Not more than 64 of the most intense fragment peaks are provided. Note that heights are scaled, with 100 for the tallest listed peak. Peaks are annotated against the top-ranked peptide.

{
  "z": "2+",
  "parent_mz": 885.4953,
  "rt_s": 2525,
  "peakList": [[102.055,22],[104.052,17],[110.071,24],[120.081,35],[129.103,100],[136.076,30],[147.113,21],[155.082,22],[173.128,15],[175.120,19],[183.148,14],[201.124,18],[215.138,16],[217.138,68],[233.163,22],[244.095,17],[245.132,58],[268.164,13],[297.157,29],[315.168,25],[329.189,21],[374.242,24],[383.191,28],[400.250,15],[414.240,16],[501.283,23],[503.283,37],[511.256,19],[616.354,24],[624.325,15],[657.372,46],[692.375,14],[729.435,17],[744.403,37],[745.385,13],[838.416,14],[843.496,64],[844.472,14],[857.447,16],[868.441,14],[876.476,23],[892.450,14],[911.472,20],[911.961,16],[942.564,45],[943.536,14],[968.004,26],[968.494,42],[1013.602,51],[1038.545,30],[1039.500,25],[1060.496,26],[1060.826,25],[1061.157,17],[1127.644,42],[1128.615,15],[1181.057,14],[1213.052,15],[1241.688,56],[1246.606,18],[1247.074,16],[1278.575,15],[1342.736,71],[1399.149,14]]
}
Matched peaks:
102.055	Imm-E
129.103	y1-H2O
147.113	y1
297.157	b4-H2O
315.168	b4
374.242	y3
503.283	y4
843.496	y7
942.564	y8
1013.602	y9
1127.644	y10
1241.688	y11
1342.736	y12
Top hit: IGGSLTNNAVNLLENLK
ID confidence: 50%
Alternatives: IGGSLTNNAVNILENLK - 50%
I/L variants: identical fragment masses.

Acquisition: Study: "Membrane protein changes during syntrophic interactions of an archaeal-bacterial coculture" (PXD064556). The study covers Nitratidesulfovibrio vulgaris str. Hildenborough and Methanococcus maripaludis S2. The sample: treatment: monoculture; material: whole cells; medium: CCMA medium, anaerobic, 37 °C; time: stationary phase. The proteins had been digested by trypsin. Fragmentation by HCD; spectra measured on Orbitrap Exploris 480.